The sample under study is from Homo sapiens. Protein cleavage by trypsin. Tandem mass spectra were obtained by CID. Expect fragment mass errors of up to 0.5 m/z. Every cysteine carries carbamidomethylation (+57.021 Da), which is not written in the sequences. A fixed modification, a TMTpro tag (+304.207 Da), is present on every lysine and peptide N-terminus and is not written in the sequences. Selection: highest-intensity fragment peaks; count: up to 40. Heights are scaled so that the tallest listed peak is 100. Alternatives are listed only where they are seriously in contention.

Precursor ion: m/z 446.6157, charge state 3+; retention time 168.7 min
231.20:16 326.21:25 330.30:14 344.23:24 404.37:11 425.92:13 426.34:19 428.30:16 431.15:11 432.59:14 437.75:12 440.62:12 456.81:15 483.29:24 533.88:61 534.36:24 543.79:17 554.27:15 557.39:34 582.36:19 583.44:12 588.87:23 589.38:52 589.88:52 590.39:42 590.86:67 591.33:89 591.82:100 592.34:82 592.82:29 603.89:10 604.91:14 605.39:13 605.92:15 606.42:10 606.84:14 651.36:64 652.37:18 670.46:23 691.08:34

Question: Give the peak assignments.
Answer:
* 231.20 = b1^2+
* 326.21 = y7^2+
* 344.23 = b3^2+
* 426.34 = y4
* 428.30 = b5^2+
* 456.81 = b6^2+
* 483.29 = y5
* 533.88 = b8^2+
* 554.27 = y6
* 582.36 = b9^2+
* 651.36 = y7
* 652.37 = y7 M+1
* 670.46 = b3-NH3

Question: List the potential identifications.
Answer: RLLPAGPGPR
Conf.: very high, 99%

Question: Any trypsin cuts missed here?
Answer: The number of missed sites is 1: after R1.

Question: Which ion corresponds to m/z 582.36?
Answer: The ion observed at m/z 582.36 is b9^2+. It represents the first 9 residues (RLLPAGPGP), charge 2+.

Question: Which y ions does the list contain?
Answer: y4, y5, y6 and y7.

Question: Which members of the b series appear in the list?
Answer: b1, b3, b5, b6, b8 and b9.